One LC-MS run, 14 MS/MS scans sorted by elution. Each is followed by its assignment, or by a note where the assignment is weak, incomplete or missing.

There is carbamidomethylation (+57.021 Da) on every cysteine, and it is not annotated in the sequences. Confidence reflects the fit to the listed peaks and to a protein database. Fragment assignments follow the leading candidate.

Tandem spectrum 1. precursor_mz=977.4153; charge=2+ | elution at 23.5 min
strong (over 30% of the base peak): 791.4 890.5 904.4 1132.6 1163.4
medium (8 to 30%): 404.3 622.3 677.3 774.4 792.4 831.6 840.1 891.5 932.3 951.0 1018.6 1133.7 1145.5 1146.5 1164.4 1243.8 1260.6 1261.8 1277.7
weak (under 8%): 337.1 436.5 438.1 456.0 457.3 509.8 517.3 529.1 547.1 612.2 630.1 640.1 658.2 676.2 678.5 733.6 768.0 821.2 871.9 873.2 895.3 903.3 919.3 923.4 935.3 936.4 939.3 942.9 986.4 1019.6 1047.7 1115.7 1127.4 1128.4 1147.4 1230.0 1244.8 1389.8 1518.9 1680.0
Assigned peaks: y3 (404.3), y8^2 (509.8), y4 (517.3), b4-H2O (547.1), y10-H2O^2 or y10-NH3^2 (622.3), b5-H2O (676.2), y5 (677.3), y5 M+1 (678.5), y6-NH3 (774.4), y6 (791.4), y6 M+1 (792.4), y13^2 or b13^2 (840.1), y7 (890.5), y7 M+1 (891.5), b7-NH3 (919.3), y8 (1018.6), y8 M+1 (1019.6), y9 (1132.6), y9 M+1 (1133.7), b9-H2O (1145.5), b9-NH3 (1146.5), b9-NH3 M+1 (1147.4), b9 (1163.4), b9 M+1 (1164.4), y10 (1260.6), y10 M+1 (1261.8), y11 (1389.8)
Plausible peptides:
#1 (fo)-SCCEEQNKVNCLQTR | 0.60
#2 S(fo)CCEEQNKVNCLQTR | 0.25
Organism: Homo sapiens

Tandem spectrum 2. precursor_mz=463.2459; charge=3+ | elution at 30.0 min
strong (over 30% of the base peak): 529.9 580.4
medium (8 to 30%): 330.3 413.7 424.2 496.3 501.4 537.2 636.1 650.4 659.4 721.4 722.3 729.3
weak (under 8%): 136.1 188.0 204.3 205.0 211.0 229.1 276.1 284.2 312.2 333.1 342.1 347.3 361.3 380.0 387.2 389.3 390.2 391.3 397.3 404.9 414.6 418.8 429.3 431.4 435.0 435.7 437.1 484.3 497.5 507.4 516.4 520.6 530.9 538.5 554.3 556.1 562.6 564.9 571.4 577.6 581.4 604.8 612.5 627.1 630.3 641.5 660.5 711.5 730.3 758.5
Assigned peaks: immonium Y (136.1), b2-H2O (211.0), b2 (229.1), b3-H2O (312.2), y5^2 or b3 (330.3), y3 (397.3), y4 (496.3), y4 M+1 (497.5), y8^2 (501.4), y9^2 (529.9), y10^2 (580.4), b6 (630.3), y5 (659.4), y5 M+1 (660.5), b7 (729.3), b7 M+1 (730.3), y6 (758.5)
Plausible peptides:
#1 (fo)-AETGDKVYVHLK | 0.85
Theoretical neutral mass: 1386.7143 Da | Bond coverage: 7 of 11 | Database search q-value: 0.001 | Organism: Homo sapiens

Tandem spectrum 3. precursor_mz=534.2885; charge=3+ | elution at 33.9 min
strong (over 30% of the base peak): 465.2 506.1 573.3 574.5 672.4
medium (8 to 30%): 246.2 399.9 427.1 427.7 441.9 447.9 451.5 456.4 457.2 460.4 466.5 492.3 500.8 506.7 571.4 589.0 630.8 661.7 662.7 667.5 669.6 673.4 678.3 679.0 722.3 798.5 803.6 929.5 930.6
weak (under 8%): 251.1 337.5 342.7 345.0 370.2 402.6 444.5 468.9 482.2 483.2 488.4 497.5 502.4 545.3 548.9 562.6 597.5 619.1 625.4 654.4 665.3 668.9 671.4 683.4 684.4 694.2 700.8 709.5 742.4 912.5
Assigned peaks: y2 (246.2), b7^2 (342.7), b8^2 (399.9), b9-H2O^2 (456.4), y4 (460.4), b9^2 (465.2), y14^3 (500.8), b10-H2O^2 (506.1), b11^2 (571.4), y5 (573.3), b6 (597.5), y6-H2O (654.4), b13-H2O^2 (669.6), y6 (672.4), y6 M+1 (673.4), b13^2 (678.3), y13^2 (722.3), b8 (798.5), y7 (803.6), b9 (929.5), b9 M+1 (930.6)
Plausible peptides:
#1 TGNRPASNMVIVDVK | 0.99
Theoretical neutral mass: 1599.8403 Da | Bond coverage: 9 of 14 | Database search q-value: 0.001 | Organism: Homo sapiens

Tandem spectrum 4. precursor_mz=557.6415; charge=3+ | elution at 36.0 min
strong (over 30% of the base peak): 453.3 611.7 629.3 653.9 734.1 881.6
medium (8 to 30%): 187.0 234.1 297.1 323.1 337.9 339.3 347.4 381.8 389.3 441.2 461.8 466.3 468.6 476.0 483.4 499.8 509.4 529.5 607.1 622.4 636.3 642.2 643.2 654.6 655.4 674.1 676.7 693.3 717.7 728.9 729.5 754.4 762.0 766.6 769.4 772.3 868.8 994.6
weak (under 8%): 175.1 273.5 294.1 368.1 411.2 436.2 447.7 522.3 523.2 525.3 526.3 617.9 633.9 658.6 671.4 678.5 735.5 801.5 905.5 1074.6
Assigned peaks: a2 (294.1), b5^2 (339.3), y8^2 (441.2), b7^2 (453.3), y5 (525.3), y6-NH3 (636.3), b12^2 (734.1), y7 (766.6), y8 (881.6), b7 (905.5), y9 (994.6)
Plausible peptides:
#1 (fo)-RHIQNIDIQHLAGK | 0.50

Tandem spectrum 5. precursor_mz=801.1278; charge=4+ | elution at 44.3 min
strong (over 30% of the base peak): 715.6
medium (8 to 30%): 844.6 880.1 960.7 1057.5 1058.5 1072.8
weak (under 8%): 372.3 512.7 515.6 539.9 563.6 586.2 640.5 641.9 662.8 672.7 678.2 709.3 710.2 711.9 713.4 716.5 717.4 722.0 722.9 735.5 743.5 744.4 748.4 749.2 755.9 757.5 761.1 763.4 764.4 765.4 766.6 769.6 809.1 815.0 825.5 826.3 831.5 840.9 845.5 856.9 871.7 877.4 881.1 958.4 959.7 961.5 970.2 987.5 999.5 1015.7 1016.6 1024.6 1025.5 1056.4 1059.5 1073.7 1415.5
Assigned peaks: y14^3 (539.9), y17^3 (640.5), y19^3 (715.6), b11^2 (722.0), b12^2 (757.5), y14^2 (809.1), y7 (825.5), y15^2 (844.6), y16^2 (880.1), b8 (1057.5), b8 M+1 (1058.5), y19^2 (1072.8)
Plausible peptides:
#1 KLYDYCDVPQCAAPSFDCGKPQVEPKK isolated at M+1 | 0.95
Theoretical neutral mass: 3199.4777 Da | Bond coverage: 6 of 26 | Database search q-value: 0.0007 | Organism: Homo sapiens

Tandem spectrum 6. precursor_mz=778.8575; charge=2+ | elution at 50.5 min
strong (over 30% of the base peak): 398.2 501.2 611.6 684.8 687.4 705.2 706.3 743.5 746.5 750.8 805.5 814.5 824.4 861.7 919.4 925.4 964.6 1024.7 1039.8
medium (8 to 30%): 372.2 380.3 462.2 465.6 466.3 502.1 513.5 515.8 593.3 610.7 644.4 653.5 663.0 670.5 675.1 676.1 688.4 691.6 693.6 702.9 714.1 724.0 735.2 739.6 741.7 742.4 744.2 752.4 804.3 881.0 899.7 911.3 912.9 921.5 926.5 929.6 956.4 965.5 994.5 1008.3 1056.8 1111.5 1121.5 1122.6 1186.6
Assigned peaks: none made
Plausible peptides: not identified

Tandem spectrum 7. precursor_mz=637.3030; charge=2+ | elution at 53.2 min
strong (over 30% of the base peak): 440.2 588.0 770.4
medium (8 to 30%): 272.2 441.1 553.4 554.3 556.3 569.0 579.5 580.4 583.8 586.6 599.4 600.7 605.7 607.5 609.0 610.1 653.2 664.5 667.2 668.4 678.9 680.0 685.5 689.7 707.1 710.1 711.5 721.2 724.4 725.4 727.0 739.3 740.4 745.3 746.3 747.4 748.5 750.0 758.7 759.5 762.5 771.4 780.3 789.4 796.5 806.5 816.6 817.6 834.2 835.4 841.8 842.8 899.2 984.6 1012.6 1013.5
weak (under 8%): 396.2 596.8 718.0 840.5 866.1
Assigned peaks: y2 (272.2), y4 (440.2), y4 M+1 (441.1), y5 (553.4), b6 (721.2), y6 (739.3), y6 M+1 (740.4), y7 (796.5), b7 (834.2), y9 (984.6)
Plausible peptides:
#1 (fo)-CTSTGWIPAPR | 0.45
#2 CTS(fo)TGWIPAPR | 0.30
#3 CTST(fo)GWIPAPR | 0.10
#4 CT(fo)STGWIPAPR | 0.05
Organism: Homo sapiens

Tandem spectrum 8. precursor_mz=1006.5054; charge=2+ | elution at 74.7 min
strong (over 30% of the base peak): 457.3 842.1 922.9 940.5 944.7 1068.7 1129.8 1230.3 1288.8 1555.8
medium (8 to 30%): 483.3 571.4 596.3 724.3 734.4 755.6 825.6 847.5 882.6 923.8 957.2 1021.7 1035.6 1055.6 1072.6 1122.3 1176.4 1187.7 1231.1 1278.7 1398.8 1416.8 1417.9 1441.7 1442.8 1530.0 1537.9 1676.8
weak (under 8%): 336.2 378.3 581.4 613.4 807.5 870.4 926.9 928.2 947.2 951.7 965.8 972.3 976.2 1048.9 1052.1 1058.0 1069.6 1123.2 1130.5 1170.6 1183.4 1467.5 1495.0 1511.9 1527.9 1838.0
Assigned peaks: b3 (336.2), y4 (457.3), b4 (483.3), y5 (571.4), b5 (596.3), b6 (724.3), y6 (734.4), b7-H2O (807.5), b7 (825.6), y7 (847.5), b8 (940.5), y8 (944.7), y9-NH3 (1055.6), b9 (1068.7), b9 M+1 (1069.6), y9 (1072.6), y10-NH3 (1170.6), y10 (1187.7), b11 (1278.7), y11 (1288.8), y12-H2O (1398.8), y12 (1416.8), y12 M+1 (1417.9), b12 (1441.7), b12 M+1 (1442.8), y13-H2O (1511.9), a13 (1527.9), y13 (1530.0), b13-H2O (1537.9), b13 (1555.8), y14 (1676.8), b16 (1838.0)
Plausible peptides:
#1 (fo)-GHLFLQTDQPIYNPGQR | 0.85
Theoretical neutral mass: 2010.9912 Da | Bond coverage: 12 of 16 | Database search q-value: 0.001

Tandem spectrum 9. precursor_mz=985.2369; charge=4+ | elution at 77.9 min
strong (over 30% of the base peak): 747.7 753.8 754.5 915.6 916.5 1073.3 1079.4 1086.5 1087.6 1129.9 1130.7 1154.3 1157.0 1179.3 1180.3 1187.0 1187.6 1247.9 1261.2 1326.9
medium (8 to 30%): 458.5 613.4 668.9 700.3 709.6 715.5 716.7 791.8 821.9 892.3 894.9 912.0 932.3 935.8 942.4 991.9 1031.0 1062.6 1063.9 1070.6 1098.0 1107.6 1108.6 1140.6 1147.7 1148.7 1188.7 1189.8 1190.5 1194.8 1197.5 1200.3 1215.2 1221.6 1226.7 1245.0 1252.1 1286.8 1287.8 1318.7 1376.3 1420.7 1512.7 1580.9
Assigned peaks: y8^2 (458.5), y18^3 (668.9), y13^2 (709.6), y6 (747.7), b20^3 (753.8), y8 (915.6), y8 M+1 (916.5), b9 (1062.6), y29^3 (1079.4), y10 (1086.5), y30^3 (1108.6), b20^2 (1129.9), y31^3 (1154.3), y11 (1187.6), y11 M+1 (1188.7), y33^3 (1221.6), y22^2 (1245.0), b22^2 (1261.2), y12 (1286.8), b23^2 (1326.9), b24^2 (1376.3), b27^2 (1512.7), y14 (1580.9)
Plausible peptides:
#1 YLSDHSFLVSQGDREQ(deam)APNLVYMVTGNPASDEIKR | 0.30
#2 YLSDHSFLVSQGDREQAPN(deam)LVYMVTGNPASDEIKR | 0.25
#3 YLSDHSFLVSQ(deam)GDREQAPNLVYMVTGNPASDEIKR | 0.15
#4 YLSDHSFLVSQGDREQAPNLVYMVTGNPASDEIKR isolated at M+1 | 0.10
Organism: Homo sapiens

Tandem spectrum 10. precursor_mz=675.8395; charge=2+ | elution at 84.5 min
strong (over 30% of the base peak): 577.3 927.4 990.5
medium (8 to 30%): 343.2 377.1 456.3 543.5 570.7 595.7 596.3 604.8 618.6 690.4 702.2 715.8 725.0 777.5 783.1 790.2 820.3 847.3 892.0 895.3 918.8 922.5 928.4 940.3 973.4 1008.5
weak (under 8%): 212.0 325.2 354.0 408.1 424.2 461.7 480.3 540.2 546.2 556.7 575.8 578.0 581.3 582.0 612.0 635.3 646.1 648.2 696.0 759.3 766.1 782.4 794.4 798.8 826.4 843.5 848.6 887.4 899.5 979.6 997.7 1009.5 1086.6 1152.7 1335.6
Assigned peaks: none made
Plausible peptides: not identified

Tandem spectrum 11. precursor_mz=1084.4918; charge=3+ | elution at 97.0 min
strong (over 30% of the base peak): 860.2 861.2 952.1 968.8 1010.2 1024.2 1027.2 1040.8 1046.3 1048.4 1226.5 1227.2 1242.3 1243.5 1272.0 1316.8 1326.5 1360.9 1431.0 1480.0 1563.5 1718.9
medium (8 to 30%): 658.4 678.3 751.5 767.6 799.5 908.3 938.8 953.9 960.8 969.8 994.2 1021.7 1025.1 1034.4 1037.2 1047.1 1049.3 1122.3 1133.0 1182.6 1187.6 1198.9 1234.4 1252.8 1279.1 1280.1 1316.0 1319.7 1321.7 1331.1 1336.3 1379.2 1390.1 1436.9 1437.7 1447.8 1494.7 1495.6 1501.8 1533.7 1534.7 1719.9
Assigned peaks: b11^2 (658.4), y5 (678.3), b12^2 (767.6), y16^2 (860.2), b15^2 (908.3), y17^2 (968.8), y26^3 or b18-H2O^2 (1027.2), y27^3 (1046.3), b10 (1187.6), y22^2 (1242.3), y11 (1252.8), y12-H2O (1321.7), b24^2 (1331.1), y13 (1436.9), b12 (1533.7), b12 M+1 (1534.7), y16 (1718.9), y16 M+1 (1719.9)
Plausible peptides:
#1 DGWHSWPIAHQW(diox)PQGPSAVDAAFSWEEK | 0.35

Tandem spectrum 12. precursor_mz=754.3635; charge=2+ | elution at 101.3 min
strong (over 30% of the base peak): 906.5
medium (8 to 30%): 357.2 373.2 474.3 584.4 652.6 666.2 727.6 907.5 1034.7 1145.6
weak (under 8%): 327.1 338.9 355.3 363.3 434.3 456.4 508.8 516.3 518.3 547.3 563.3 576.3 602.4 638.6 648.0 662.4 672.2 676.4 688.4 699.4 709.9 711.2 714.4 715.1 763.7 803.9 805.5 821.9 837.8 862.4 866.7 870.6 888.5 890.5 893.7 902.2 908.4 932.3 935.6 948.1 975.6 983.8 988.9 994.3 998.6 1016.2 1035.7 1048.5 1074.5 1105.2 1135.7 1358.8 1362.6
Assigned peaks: b3-H2O (355.3), y3 (363.3), b3 (373.2), y4 (434.3), b4-H2O (456.4), b4 (474.3), y5 (547.3), b5-H2O (584.4), b5 (602.4), y11-H2O^2 (652.6), y6 (662.4), b6 (699.4), y8-H2O (888.5), y8 (906.5), y8 M+1 (907.5), y9 (1034.7), y9 M+1 (1035.7), b9 (1074.5), y10 (1135.7), b10 (1145.6)
Plausible peptides:
#1 (fo)-GTWTQPFDLASTR | 0.85
Theoretical neutral mass: 1506.7103 Da | Bond coverage: 8 of 12 | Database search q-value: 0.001 | Organism: Homo sapiens

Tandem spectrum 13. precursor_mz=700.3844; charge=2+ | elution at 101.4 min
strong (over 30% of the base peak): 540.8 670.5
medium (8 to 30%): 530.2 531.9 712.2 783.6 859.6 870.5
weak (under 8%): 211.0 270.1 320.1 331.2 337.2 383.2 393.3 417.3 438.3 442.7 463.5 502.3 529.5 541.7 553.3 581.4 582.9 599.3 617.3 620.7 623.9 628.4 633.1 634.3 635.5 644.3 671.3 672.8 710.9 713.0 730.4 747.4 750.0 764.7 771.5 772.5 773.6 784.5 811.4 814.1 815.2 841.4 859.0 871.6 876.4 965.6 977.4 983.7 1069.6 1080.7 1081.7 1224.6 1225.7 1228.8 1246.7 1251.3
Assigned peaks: b3 (320.1), y3 (331.2), b4 (417.3), b5 (530.2), y10-H2O^2 (531.9), y10^2 (540.8), b6-H2O (599.3), b6 (617.3), y6 (670.5), y6 M+1 (671.3), b7 (730.4), y7 (783.6), y7 M+1 (784.5), b8-H2O (841.4), b8 (859.6), y8 (870.5), y8 M+1 (871.6), y9-H2O (965.6), y9 (983.7), b10 (1069.6), y10 (1080.7), y10 M+1 (1081.7)
Plausible peptides:
#1 (fo)-GAYPLSIEPIGVR | 0.85
Theoretical neutral mass: 1398.7507 Da | Bond coverage: 7 of 12 | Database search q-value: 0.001 | Organism: Homo sapiens

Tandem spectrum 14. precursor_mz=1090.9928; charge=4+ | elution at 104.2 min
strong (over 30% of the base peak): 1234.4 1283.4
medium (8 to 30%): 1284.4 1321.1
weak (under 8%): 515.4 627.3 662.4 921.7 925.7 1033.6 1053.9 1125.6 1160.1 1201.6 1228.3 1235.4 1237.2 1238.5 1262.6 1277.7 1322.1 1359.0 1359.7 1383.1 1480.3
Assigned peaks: y29^3 (1125.6), y22^2 (1237.2), y34^3 (1321.1), y35^3 (1359.0)
Plausible peptides:
#1 DTANLFPQTSLTLHMW(diox)PDTEGTFNVECLTTDHYTGGMK | 0.20
#2 DTANLFPQTSLTLHM(diox)WPDTEGTFNVECLTTDHYTGGMK | 0.10
#3 DTANLFPQTSLTLHMWPDTEGTFNVECLTTDHYTGGM(diox)K | 0.10

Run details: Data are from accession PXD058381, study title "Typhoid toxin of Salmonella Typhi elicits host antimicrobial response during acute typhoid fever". The material is from Homo sapiens. Plasma proteomics of human participants challenged with wild-type toxigenic or toxin-negative Salmonella Typhi, compared with uninfected baseline samples. The study asks which host proteins are released in response to typhoid toxin during bacteraemia. The digesting enzyme was trypsin. Recorded with CID fragmentation (instrument: LTQ Orbitrap Elite). Low-resolution MS/MS; allow 0.5 m/z on fragment masses.